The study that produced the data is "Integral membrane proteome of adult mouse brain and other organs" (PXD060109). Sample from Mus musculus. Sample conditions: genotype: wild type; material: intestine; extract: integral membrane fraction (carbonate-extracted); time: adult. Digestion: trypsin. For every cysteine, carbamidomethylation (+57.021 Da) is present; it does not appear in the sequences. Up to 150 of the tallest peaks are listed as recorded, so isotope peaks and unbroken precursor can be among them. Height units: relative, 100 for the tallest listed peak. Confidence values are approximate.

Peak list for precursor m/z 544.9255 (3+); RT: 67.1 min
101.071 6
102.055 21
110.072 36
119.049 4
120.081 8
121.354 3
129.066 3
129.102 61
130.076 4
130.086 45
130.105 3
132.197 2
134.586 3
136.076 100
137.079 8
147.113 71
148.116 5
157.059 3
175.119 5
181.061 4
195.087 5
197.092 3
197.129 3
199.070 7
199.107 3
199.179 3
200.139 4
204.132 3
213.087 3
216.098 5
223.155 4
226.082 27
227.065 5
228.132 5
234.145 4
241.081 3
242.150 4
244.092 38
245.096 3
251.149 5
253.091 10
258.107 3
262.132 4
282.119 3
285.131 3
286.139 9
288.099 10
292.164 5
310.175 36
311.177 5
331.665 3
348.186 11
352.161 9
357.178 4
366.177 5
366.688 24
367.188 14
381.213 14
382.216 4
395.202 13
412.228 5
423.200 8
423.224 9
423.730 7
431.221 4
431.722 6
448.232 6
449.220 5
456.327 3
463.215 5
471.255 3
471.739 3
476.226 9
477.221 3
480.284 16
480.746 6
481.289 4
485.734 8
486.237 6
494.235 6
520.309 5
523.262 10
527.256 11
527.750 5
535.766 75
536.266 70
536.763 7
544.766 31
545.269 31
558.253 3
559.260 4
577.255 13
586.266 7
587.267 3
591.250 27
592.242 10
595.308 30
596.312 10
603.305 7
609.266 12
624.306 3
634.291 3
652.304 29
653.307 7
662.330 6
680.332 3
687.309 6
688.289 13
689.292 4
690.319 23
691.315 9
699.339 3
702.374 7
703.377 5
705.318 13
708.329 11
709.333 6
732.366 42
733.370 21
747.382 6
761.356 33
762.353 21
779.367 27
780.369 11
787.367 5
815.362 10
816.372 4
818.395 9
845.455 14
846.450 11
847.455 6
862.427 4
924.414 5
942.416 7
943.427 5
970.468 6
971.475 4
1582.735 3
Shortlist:
1) HGSLQEYLQNDGGSK: firm
Chemical formula: C68H105N21O26
Precursor mass error: +0.4 ppm
Explained intensity: 33%
Backbone bonds with an ion: 12 of 14
Precursor neutral mass: 1631.755 Da
Order not fixed by the main ion series: H1-G2
Annotation:
147.113,y1
234.145,y2
348.186,y4
463.215,y5
577.255,y6
705.318,y7
818.395,y8
195.087,b2
282.119,b3
395.202,b4
523.262,b5
262.132,b5²⁺
652.304,b6
815.362,b7
129.102,y1-H2O
130.086,y1-NH3
687.309,y7-H2O
688.289,y7-NH3
634.291,b6-H2O
624.306,a6
787.367,a7
101.071,immonium Q
102.055,immonium E
110.072,immonium H
136.076,immonium Y
130.105,y1-H2O+i
137.079,immonium Y+i
148.116,y1+i
653.307,b6+i
689.292,y7-NH3+i
816.372,b7+i